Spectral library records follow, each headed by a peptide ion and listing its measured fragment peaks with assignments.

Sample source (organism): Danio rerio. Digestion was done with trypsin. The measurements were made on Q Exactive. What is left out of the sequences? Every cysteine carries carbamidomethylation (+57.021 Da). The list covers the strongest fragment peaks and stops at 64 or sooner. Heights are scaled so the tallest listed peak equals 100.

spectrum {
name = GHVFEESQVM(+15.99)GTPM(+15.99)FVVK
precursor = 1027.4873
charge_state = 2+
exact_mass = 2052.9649
peak_mz & norm. int. [%] & Ion \\
147.113 & 10 & y1 \\
167.093 & 13 & a2 \\
175.119 & 11 &  \\
178.061 & 13 &  \\
195.087 & 100 & b2 \\
245.095 & 12 & internal PM(+15.99) \\
246.181 & 11 & y2 \\
276.145 & 8 & b3-H2O \\
284.122 & 5 &  \\
294.155 & 79 & b3 \\
313.187 & 4 &  \\
345.248 & 6 & y3 \\
392.162 & 8 & internal PM(+15.99)F \\
413.228 & 6 & a4 \\
441.220 & 12 & b4 \\
491.231 & 10 & internal PM(+15.99)FV \\
492.317 & 10 & y4 \\
570.267 & 18 & b5 \\
671.313 & 5 & a6 \\
672.408 & 25 & y6-CH4SO \\
699.312 & 20 & b6 \\
736.408 & 33 & y6 \\
742.465 & 8 &  \\
786.344 & 8 & b7 \\
830.472 & 6 & y8-CH4SO \\
882.464 & 5 &  \\
894.470 & 12 & y8 \\
896.394 & 8 & b8-H2O \\
913.513 & 5 &  \\
914.389 & 15 & b8 \\
962.440 & 10 &  \\
963.488 & 6 &  \\
977.509 & 17 & y9-CH4SO \\
995.500 & 19 &  \\
996.014 & 16 &  \\
1012.577 & 6 &  \\
1013.461 & 23 & b9 \\
1032.580 & 5 &  \\
1041.511 & 6 & y9 \\
1076.572 & 9 & y10-CH4SO \\
1096.538 & 7 &  \\
1118.533 & 6 &  \\
1140.577 & 5 & y10 \\
1160.508 & 7 & b10 \\
1161.490 & 6 &  \\
1182.537 & 5 &  \\
1205.623 & 5 &  \\
1254.575 & 7 & b12-CH4SO \\
1291.669 & 9 & y12-CH4SO \\
1300.572 & 5 & b12-H2O \\
1301.572 & 6 & b12-H2O M+1 \\
1318.571 & 12 & b12 \\
1356.674 & 7 &  \\
1420.700 & 8 &  \\
1484.710 & 6 & y13 \\
1485.719 & 9 & y13 M+1 \\
1549.752 & 9 & y14-CH4SO \\
1632.819 & 6 &  \\
1633.826 & 7 &  \\
1696.825 & 10 & y15-CH4SO \\
1697.802 & 11 &  \\
1760.817 & 6 & y15 \\
1761.832 & 8 & y15 M+1 \\
1796.890 & 6 &  \\
}
Confidence in the match: 99%